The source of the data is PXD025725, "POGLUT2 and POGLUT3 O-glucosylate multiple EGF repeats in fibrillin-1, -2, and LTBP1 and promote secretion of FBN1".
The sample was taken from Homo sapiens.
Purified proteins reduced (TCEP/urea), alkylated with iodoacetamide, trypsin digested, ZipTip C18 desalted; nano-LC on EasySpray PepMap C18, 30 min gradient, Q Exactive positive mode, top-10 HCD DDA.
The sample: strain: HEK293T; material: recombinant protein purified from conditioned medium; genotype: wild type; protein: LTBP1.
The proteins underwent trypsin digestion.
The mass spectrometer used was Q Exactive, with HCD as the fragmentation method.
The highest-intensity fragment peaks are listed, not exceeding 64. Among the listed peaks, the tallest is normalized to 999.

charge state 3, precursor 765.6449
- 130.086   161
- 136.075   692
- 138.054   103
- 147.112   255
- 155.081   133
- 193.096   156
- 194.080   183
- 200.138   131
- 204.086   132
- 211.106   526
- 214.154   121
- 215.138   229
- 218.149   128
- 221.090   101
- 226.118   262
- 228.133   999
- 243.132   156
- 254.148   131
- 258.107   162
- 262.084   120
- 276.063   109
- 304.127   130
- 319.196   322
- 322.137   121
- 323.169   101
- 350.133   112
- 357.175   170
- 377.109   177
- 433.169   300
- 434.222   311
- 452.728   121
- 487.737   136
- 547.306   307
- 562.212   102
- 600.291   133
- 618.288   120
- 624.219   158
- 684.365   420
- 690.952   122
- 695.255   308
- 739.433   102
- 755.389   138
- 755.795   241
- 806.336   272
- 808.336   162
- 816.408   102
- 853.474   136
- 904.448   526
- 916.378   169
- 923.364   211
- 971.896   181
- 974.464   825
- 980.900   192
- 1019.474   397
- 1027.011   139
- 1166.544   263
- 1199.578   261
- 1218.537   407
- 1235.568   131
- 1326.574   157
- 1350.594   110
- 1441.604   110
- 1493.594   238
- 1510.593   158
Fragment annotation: none
Top candidate: unidentified
Observed mass: 2293.913 Da